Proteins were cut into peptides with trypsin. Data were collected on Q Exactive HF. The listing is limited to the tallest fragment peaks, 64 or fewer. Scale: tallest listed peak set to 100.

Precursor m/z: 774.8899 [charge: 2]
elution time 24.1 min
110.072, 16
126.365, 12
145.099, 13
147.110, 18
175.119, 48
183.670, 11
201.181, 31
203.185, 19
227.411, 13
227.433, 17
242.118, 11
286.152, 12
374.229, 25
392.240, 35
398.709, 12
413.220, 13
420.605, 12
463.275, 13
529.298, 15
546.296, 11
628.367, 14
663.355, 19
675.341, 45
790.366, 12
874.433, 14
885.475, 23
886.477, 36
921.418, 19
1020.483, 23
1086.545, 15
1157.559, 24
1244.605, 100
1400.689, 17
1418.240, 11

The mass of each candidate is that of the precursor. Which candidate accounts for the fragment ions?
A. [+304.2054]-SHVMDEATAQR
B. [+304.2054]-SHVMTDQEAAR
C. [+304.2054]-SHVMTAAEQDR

Select A ([+304.2054]-SHVMDEATAQR). Matched b and y ion counts: 11 for A, 8 for B and 8 for C.

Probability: 0.99
Matched peaks: 175.12 -> y1, 546.30 -> y5, 675.34 -> y6, 790.37 -> y7, 921.42 -> y8, 1020.48 -> y9, 1157.56 -> y10, 392.24 -> b1, 529.30 -> b2, 628.37 -> b3, 874.43 -> b5, 286.15 -> y2-NH3, 110.07 -> Imm-H